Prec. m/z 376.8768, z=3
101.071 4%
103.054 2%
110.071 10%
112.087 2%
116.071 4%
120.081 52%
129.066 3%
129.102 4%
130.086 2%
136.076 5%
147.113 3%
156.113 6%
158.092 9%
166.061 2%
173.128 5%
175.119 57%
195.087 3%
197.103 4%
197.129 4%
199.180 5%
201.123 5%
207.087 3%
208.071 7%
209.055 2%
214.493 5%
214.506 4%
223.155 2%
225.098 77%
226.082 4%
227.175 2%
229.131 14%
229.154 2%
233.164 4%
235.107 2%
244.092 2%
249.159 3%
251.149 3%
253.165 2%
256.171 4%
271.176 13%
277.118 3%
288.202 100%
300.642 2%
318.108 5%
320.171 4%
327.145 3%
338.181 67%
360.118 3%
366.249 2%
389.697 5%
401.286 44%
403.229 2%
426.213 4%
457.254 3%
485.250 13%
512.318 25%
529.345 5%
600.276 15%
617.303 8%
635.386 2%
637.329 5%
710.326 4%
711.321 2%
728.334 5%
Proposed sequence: SHIFDQLLR - 0.99
Theoretical neutral mass: 1127.6087 Da; Error: -0.2 ppm; Order not fixed by the main ion series: S1-H2
Ions assigned: {"immonium Q": 101.071, "immonium H": 110.071, "immonium R-NH3": 112.087, "immonium F": 120.081, "y1-NH3": 158.092, "y1": 175.119, "a2": 197.103, "int. LL-CO": 199.180, "b2-H2O": 207.087, "int. HI-CO": 223.155, "b2": 225.098, "int. LL": 227.175, "int. DQ": 244.092, "int. HI": 251.149, "y2-NH3": 271.176, "y2": 288.202, "b5^2": 300.642, "b3-H2O": 320.171, "b3": 338.181, "y3": 401.286, "a4": 457.254, "b4": 485.250, "y4-NH3": 512.318, "y4": 529.345, "b5": 600.276, "b6-H2O": 710.326, "b6": 728.334}

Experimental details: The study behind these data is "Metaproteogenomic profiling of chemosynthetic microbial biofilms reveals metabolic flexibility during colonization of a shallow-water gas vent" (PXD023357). Sample conditions: organism: microbial mat metagenome (Epsilon- and Gammaproteobacteria); material: filamentous microbial biofilm; setting: shallow-water marine gas vent, about 3 m depth; extract: total protein, Laemmli buffer and urea, in-gel trypsin digest; method: label-free nanoLC-MS/MS, C18, Q Exactive HF, data-dependent acquisition. The protease here was trypsin.